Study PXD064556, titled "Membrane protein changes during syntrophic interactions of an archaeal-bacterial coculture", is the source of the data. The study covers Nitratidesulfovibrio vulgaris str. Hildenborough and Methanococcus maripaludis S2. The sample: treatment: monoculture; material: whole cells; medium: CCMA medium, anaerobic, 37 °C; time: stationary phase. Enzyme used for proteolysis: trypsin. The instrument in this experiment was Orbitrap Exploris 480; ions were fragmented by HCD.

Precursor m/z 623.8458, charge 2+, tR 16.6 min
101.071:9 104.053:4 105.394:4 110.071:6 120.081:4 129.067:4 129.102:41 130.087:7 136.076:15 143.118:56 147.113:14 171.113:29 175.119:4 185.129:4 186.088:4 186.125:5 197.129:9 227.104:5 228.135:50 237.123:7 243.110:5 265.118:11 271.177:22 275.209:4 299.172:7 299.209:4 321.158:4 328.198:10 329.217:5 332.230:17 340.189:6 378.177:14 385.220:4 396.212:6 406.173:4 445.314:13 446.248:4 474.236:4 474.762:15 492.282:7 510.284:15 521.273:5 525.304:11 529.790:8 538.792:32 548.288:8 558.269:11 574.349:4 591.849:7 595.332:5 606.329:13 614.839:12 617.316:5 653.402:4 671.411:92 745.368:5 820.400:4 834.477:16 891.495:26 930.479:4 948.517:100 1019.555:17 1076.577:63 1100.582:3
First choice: GLGAGGYPEIGKK (99%)
Mods: none
Chemical formula: C56H91N15O17
Calculated mass: 1245.6717 Da
Intensity explained: 82%
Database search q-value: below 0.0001
Taxon: Methanococcus maripaludis
Precursor neutral mass: 1245.677 Da
Peak assignments: [(101.071, "int(GA-28)"), (129.067, "int(GA)"), (129.102, "y1-18"), (130.087, "y1-17"), (136.076, "Y immonium"), (143.118, "a2"), (147.113, "y1"), (171.113, "b2"), (186.088, "int(GAG)"), (186.125, "int(GK)"), (227.104, "int(PE)"), (228.135, "b3"), (243.110, "int(GAGG)"), (271.177, "a4"), (275.209, "y2"), (299.172, "b4"), (299.209, "int(IGK)"), (332.230, "y3"), (340.189, "int(PEI)"), (445.314, "y4"), (446.248, "y8^2+"), (474.762, "y9^2+"), (510.284, "y10^2+"), (525.304, "int(PEIGK)"), (529.790, "y11-18^2+"), (538.792, "y11^2+"), (558.269, "b7-18"), (595.332, "y12^2+"), (614.839, "p-18^2+"), (653.402, "y6-18"), (671.411, "y6"), (834.477, "y7"), (891.495, "y8"), (948.517, "y9"), (1019.555, "y10"), (1076.577, "y11"), (1100.582, "b12")]